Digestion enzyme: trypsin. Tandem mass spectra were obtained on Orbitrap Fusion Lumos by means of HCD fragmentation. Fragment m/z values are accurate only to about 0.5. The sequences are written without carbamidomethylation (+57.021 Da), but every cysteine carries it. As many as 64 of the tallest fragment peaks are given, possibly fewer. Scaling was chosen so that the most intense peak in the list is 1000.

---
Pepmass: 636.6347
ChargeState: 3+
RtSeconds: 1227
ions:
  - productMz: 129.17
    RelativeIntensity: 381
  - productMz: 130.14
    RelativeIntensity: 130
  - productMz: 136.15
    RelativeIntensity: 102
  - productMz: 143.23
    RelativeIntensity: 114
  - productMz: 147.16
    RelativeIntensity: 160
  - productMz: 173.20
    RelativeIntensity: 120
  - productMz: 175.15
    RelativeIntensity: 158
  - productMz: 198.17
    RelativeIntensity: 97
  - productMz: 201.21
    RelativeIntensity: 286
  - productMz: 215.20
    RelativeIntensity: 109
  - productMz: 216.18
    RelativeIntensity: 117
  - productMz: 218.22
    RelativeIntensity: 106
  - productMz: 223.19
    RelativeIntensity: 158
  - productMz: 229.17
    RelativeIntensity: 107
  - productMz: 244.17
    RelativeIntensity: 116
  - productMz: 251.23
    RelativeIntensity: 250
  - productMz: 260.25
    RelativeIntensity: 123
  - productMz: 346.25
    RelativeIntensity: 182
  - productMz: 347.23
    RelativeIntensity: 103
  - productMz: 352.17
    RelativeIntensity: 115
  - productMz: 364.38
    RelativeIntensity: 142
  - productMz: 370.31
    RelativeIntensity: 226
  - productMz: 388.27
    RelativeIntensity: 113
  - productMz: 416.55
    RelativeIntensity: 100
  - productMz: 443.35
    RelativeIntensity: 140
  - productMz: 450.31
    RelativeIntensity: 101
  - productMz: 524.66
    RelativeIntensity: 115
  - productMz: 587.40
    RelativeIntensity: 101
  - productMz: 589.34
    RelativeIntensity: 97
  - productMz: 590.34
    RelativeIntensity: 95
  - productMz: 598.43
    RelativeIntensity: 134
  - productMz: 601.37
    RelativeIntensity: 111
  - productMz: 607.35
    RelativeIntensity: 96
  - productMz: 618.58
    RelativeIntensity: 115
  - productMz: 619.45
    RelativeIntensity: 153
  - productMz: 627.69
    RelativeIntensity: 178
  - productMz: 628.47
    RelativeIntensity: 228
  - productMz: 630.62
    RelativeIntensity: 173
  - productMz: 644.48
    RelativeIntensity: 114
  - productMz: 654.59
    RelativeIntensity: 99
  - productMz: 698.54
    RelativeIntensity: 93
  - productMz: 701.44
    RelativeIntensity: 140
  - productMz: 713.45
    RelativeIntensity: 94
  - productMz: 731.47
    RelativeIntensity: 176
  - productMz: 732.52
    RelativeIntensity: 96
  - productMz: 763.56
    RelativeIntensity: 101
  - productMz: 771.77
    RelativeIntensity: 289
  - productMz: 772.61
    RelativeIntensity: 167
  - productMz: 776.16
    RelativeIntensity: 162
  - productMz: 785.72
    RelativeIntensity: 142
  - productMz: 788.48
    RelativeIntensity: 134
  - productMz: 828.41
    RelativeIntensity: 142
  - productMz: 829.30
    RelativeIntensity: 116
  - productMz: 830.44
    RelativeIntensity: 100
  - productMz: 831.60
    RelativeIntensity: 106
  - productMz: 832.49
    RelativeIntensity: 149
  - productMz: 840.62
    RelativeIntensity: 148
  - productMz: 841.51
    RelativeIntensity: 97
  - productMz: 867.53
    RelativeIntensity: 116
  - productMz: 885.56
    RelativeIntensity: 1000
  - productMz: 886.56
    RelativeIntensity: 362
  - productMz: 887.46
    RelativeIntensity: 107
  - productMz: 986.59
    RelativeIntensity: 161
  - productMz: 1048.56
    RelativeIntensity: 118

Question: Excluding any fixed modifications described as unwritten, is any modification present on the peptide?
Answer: No reportable modification.

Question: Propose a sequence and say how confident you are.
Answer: DLEKDCVSETSGHFKR - 99%

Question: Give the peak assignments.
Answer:
| m/z | ion |
|---|---|
| 175.15 | y(1) |
| 450.31 | y(3) |
| 587.40 | y(4) |
| 644.48 | y(5) |
| 731.47 | y(6) |
| 832.49 | y(7) |
| 1048.56 | y(9) |
| 654.59 | y(11)^2 |
| 776.16 | y(13)^2 |
| 840.62 | y(14)^2 |
| 229.17 | b(2) |
| 601.37 | b(5) |
| 589.34 | b(10)^2 |
| 867.53 | b(15)^2 |
| 713.45 | y(6)-18 |
| 201.21 | a(2) |
| 732.52 | y(6) M+1 |

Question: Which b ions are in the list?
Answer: b2, b5, b10 and b15.

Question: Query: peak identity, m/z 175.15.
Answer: The peak at m/z 175.15 is y(1): the last residue (R), charge 1+.

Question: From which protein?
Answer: Annexin (A0A913XIL6), residues 353 to 368.

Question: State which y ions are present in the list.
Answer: y1, y3, y4, y5, y6, y7, y9, y11, y13 and y14.